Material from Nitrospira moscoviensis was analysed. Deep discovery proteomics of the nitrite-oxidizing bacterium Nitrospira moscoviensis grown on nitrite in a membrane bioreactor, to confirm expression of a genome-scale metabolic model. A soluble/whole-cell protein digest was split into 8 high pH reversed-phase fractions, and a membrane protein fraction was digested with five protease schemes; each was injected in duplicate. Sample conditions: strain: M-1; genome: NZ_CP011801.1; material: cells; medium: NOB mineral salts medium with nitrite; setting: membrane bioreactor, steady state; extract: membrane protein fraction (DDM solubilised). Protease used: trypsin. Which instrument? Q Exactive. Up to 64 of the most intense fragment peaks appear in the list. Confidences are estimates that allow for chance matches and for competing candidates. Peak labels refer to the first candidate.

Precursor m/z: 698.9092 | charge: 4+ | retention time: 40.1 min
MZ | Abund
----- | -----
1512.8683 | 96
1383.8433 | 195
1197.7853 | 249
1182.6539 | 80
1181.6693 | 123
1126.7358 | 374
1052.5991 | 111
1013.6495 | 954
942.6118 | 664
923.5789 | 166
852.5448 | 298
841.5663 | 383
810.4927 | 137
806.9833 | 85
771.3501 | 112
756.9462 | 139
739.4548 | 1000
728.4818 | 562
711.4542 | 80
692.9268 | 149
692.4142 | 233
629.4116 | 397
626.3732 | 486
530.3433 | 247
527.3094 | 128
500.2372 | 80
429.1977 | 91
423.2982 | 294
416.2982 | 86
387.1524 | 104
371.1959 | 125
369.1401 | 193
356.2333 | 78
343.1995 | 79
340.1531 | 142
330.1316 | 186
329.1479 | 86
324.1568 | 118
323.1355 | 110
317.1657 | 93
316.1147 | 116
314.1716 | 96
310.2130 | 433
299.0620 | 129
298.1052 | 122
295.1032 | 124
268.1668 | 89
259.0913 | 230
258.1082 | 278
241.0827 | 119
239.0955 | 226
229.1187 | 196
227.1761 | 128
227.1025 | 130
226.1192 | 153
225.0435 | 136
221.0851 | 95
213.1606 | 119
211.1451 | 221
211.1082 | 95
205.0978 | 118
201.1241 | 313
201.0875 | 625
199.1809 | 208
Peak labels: 416.30 y3 | 530.34 y4 | 629.41 y5 | 728.48 y6 | 841.57 y7 | 942.61 y8 | 1013.65 y9 | 1126.74 y10 | 1197.79 y11 | 1383.84 y13 | 692.41 y13(2+) | 1512.87 y14 | 756.95 y14(2+) | 317.17 b3 | 527.31 b5 | 626.37 b6 | 739.45 b7 | 852.54 b8 | 923.58 b9 | 1181.67 b11 | 711.45 y6-NH3 | 356.23 y6-NH3(2+) | 199.18 int(II-CO) | 201.09 int(AE) | 201.12 int(EV-CO) | 211.11 int(EV-H2O) | 211.15 int(PL) | 213.16 int(LV) | 227.18 int(II) | 229.12 int(EV) | 241.08 int(EE-H2O) | 258.11 int(GEA) | 259.09 int(EE) | 298.11 int(EGE-H2O) | 310.21 int(PLV) | 314.17 int(IAE) | 316.11 int(EGE) | 330.13 int(AEE) | 371.20 int(GEAL) | 387.15 int(EGEA) | 423.30 int(PLVI) | 429.20 int(AEEV)
Proposed peptide: MGKPLVIIAEEVEGEALATLVVNKLR
Confidence: very high, 99%
Modified residues: none; Elemental formula: C125H218N32O37S; Matched intensity: 81%; Bond coverage: 18 of 25; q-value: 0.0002; Species: Nitrospira moscoviensis; Measured neutral mass: 2791.608 Da; Residues whose order the peaks leave open: M1-K3, P4-L5, G14-E15, K24-R26